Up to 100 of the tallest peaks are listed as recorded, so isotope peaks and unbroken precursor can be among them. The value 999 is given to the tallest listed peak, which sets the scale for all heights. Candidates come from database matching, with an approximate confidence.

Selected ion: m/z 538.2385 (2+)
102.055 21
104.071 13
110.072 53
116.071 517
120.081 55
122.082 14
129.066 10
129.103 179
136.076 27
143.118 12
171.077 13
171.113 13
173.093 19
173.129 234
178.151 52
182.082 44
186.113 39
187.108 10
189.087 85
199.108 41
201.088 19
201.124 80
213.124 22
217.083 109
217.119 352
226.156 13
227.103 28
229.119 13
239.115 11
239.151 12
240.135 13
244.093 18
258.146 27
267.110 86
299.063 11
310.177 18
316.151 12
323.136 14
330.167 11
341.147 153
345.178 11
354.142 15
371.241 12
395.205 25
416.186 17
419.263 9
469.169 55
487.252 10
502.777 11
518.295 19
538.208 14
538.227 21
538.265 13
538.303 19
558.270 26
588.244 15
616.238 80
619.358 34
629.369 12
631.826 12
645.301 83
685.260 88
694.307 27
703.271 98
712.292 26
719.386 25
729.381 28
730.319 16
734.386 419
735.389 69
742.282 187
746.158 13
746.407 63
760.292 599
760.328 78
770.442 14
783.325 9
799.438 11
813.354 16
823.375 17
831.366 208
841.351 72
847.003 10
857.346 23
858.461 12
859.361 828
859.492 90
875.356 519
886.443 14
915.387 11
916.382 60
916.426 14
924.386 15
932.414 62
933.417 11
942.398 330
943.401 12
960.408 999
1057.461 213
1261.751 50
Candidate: HESDFSGVTP
Confidence: 99%
Error: +0.6 ppm | Matched intensity: 64% | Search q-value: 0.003 | Organism: Homo sapiens | Precursor neutral mass: 1074.462 Da | Order taken from the database: H1-E2
Fragment assignments: 102.055 (immonium E); 110.072 (immonium H); 116.071 (y(1)); 120.081 (immonium F); 173.129 (int VT-CO); 189.087 (int ES-CO); 199.108 (y(2)-H2O); 201.124 (int VT); 217.083 (int ES); 217.119 (y(2)); 239.115 (a(2)); 240.135 (int GVT-H2O); 258.146 (int GVT); 267.110 (b(2)); 345.178 (int SGVT); 354.142 (b(3)); 469.169 (b(4)); 588.244 (a(5)); 616.238 (b(5)); 685.260 (b(6)-H2O); 703.271 (b(6)); 742.282 (b(7)-H2O); 760.292 (b(7)); 831.366 (a(8)); 841.351 (b(8)-H2O); 859.361 (b(8)); 932.414 (a(9)); 933.417 (a(9) isotope); 942.398 (b(9)-H2O); 943.401 (b(9)-H2O isotope); 960.408 (b(9))

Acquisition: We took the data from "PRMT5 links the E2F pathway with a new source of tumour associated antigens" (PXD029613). The sample analysed here came from Homo sapiens. The sample: strain: HCT116; material: colon cancer cells. Digestion: none; peptides measured without protease treatment. Data acquired on Orbitrap Fusion Lumos.